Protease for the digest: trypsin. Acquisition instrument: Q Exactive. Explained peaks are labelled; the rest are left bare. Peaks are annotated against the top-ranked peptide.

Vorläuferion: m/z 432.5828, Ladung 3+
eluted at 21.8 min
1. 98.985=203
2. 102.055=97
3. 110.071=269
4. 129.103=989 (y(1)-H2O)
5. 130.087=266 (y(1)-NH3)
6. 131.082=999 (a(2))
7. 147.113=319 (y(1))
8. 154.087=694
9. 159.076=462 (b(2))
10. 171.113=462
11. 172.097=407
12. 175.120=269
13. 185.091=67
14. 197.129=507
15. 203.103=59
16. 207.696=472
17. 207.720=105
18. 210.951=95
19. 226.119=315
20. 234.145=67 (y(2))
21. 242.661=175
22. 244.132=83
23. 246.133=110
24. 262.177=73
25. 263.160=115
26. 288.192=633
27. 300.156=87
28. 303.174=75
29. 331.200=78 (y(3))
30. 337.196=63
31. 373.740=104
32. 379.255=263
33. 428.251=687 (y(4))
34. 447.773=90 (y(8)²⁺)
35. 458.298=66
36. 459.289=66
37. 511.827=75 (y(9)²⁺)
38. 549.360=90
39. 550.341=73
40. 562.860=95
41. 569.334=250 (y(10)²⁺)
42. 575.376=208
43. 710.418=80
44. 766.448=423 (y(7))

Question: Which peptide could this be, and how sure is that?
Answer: SADKKPQLPPSK
Match probability: 0.99

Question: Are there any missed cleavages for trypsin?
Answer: 1: after K4.

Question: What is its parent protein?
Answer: Uncharacterized protein (RAM_39520, A0A9R0P550), residues 100 to 111.

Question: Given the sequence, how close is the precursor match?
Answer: Theory gives m/z 432.5821; the error is then +1.6 ppm.